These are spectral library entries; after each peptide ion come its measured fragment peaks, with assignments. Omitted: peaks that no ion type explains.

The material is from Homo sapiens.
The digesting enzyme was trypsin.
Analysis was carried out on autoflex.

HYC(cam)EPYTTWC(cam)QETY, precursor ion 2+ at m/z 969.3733
    418.135[53] [int C(cam)QE]
    461.159[22] [b3]
    475.174[26] [int WC(cam)Q]
    522.227[22] [y4-H2O]
    523.193[42] [y4-NH3]
    540.228[80] [y4]
    590.198[62] [b4]
    682.253[25] [y5-H2O]
    683.230[35] [y5-NH3]
    687.249[22] [b5]
    700.253[53] [y5]
    819.307[31] [b12-H2O++]
    819.812[55] [b12-NH3++]
    850.311[54] [b6]
    869.847[60] [b13-H2O++]
    878.839[50] [b13++]
    951.367[57] [b7]
    960.878[51] [p-NH3++]
    1034.402[22] [b8-H2O]
    1052.410[99] [b8]
    1238.487[100] [b9]
Posterior probability: 99%

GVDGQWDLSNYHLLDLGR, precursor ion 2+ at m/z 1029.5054
    345.219[59] [y3]
    460.254[65] [y4]
    573.331[76] [y5]
    625.277[22] [b6-H2O]
    626.247[15] [b6-NH3]
    643.283[37] [b6]
    758.318[33] [b7]
    801.393[33] [y13++]
    823.482[62] [y7]
    843.402[17] [a8]
    871.392[35] [b8]
    893.945[19] [y15++]
    894.447[38] [y15++ iso1]
    942.439[17] [b17++]
    951.453[100] [y16++]
    958.411[23] [b9]
    986.527[17] [y8]
    1020.989[37] [p-NH3++]
    1021.495[89] [p-NH3++ iso1]
    1100.579[41] [y9]
    1187.612[31] [y10]
    1235.535[20] [b11]
Posterior probability: 99%

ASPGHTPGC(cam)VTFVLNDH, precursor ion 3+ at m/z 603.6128
    271.100[9] [y2]
    385.145[25] [y3]
    393.187[18] [int PGHT]
    442.225[10] [int VLND]
    461.277[8] [int TFVL]
    498.227[55] [y4]
    524.237[8] [b11-H2O++]
    551.254[12] [b6]
    580.263[12] [y5-NH3]
    597.296[50] [y5]
    597.608[8] [p-H2O+++]
    712.848[7] [b14++]
    726.361[13] [y6-H2O]
    744.368[77] [y6]
    777.359[12] [y14++]
    816.888[7] [y15-H2O++]
    817.380[20] [y15-NH3++]
    825.885[54] [y15++]
    827.379[8] [b16++]
    845.411[100] [y7]
    865.360[43] [b9]
    964.440[11] [b10]
    1047.472[13] [b11-H2O]
    1258.591[7] [y11]
Posterior probability: 99%

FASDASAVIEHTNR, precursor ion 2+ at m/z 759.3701
    274.101[9] [int ASD]
    288.132[9] [b3-H2O]
    289.159[5] [y2]
    390.209[53] [y3]
    403.161[6] [b4-H2O]
    421.166[7] [b4]
    527.263[43] [y4]
    561.225[15] [b6-H2O]
    579.230[10] [b6]
    606.807[6] [y11++]
    632.275[6] [b7-H2O]
    639.292[5] [y5-NH3]
    641.810[18] [y12-NH3++]
    650.280[28] [b7]
    650.315[48] [y12++]
    656.309[100] [y5]
    676.829[13] [y13-H2O++]
    685.836[25] [y13++]
    686.337[30] [y13++ iso1]
    721.352[7] [a8]
    731.327[5] [b8-H2O]
    749.347[33] [b8]
    750.362[68] [p-H2O++]
    769.392[99] [y6]
    851.443[8] [y7-NH3]
    862.426[12] [b9]
    868.475[18] [y7]
    939.497[61] [y8]
    1026.531[78] [y9]
    1097.572[27] [y10]
    1299.636[20] [y12]
Posterior probability: 99%